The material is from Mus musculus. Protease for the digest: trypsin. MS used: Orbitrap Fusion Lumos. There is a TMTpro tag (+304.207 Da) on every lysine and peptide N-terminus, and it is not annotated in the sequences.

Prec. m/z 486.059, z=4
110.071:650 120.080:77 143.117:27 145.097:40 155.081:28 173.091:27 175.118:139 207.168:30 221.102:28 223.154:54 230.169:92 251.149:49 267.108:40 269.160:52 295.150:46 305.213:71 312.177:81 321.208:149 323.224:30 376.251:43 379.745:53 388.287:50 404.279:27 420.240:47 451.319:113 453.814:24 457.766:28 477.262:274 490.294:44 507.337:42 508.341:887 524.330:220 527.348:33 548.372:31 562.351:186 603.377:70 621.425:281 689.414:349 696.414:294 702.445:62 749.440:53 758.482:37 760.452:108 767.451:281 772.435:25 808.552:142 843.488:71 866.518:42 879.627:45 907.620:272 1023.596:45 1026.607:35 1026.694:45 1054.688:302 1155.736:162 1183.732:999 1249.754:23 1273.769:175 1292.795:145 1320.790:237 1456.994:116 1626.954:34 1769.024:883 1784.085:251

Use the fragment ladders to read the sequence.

Precursor m/z 486.059, charge 4+, neutral mass 1940.207 Da.

Here is the y series, read from the C-terminus and starting from water plus a proton (19.018):
y1 451.319: +432.301 = K(+304.21)
y2 508.341: +57.022 = G
y3 621.425: +113.084 = L/I
y4 758.482: +137.057 = H
The last y ion falls 1182.73 short of MH+, which corresponds to a gap that this step does not resolve

b ions, from the N-terminus, starting at a proton (1.007):
b1 376.251: +375.244 = A with the terminal +304.21
b2 808.552: +432.301 = K(+304.21)
b3 907.620: +99.068 = V
b4 1054.688: +147.068 = F
b5 1183.732: +129.044 = E
b6 1320.790: +137.058 = H
From the final b ion to the full peptide (MH+, water subtracted): 602.41 = a gap that this step does not resolve

It matches AKVFEHIGK, which is 1940.203 Da by calculation. The mass differences alone cannot distinguish L from I.

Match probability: 99%
Explained peaks:
| m/z | ion |
|---|---|
| 451.319 | y1 |
| 508.341 | y2 |
| 621.425 | y3 |
| 758.482 | y4 |
| 379.745 | y4++ |
| 376.251 | b1 |
| 808.552 | b2 |
| 907.620 | b3 |
| 1054.688 | b4 |
| 1183.732 | b5 |
| 1320.790 | b6 |
| 879.627 | a3 |
| 1026.694 | a4 |
| 1155.736 | a5 |
| 1292.795 | a6 |
| 223.154 | internal HI-CO |
| 251.149 | internal HI |
| 267.108 | internal EH |
| 110.071 | H immonium |
| 120.080 | F immonium |
| 305.213 | tag ion |